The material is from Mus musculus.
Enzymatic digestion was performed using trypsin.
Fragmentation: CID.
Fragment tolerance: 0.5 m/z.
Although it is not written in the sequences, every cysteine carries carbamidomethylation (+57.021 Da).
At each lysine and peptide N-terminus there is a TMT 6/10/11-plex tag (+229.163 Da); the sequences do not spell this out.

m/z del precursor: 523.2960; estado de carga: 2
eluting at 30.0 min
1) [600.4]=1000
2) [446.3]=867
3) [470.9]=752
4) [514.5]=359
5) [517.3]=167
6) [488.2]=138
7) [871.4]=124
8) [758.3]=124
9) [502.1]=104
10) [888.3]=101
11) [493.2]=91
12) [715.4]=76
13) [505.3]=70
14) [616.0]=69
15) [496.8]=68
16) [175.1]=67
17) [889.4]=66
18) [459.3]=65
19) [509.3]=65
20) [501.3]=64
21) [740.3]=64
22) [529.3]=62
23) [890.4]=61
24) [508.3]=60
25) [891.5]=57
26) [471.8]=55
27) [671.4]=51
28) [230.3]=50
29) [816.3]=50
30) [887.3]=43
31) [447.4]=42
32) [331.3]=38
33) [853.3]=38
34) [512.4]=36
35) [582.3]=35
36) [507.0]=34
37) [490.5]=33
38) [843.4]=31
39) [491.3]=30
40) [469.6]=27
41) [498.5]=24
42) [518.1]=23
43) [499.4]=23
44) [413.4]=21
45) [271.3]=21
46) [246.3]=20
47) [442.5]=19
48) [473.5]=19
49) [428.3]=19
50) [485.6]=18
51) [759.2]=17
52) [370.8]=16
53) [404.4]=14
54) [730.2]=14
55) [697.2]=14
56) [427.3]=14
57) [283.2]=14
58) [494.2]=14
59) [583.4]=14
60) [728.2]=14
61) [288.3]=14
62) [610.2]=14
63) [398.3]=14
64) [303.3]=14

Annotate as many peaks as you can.
175.1 is y1 | 331.3 is b1 | 446.3 is b2 | 447.4 is b2 isotope | 512.4 is y5-NH3 | 514.5 is parent-H2O 2+ | 517.3 is b3 | 518.1 is b3 isotope | 529.3 is y5 | 582.3 is y6-H2O | 600.4 is y6 | 671.4 is b5 | 715.4 is y7 | 740.3 is b6-H2O | 758.3 is b6 | 759.2 is b6 isotope | 871.4 is b7

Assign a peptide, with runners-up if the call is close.
1) TDAPGSIR (prob. 99%)

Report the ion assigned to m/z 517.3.
The signal at m/z 517.3 corresponds to b3, namely the first 3 residues (TDA), charge 1+.

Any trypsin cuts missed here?
None.

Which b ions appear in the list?
b1, b2, b3, b5, b6 and b7.